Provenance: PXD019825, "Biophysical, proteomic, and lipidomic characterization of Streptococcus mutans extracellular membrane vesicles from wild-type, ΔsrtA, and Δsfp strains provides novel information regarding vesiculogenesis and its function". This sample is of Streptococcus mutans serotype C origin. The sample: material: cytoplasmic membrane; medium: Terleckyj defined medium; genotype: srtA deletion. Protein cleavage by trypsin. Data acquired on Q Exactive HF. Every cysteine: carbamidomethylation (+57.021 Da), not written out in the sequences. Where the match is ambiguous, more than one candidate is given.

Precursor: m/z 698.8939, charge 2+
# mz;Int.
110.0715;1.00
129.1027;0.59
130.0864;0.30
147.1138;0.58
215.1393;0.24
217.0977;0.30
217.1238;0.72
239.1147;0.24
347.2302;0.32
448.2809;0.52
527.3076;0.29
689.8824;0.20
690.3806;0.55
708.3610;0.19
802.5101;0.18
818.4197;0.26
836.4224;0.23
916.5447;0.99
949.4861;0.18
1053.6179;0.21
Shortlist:
1. ELTHNLQLTSLK: 0.99
PTMs: none | Chemical formula: C61H105N17O20 | Precursor error: +0.8 ppm | Explained intensity: 85% | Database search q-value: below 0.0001 | Protein match: Phosphoribosylformylglycinamidine synthase (IGS65_007835, A0AAX1K1G7) | Order taken from the database: E1-T3, S10-L11
Fragment matches: Imm-H (110.0715); y1-H2O (129.1027); y1-NH3 (130.0864); y1 (147.1138); a2 (215.1393); TH internal (239.1147); y3 (347.2302); y4 (448.2809); y9++ (527.3076); precursor-H2O++ (689.8824); precursor-NH3++ (690.3806); b6 (708.3610); y7 (802.5101); b7-H2O (818.4197); b7 (836.4224); y8 (916.5447); y9 (1053.6179)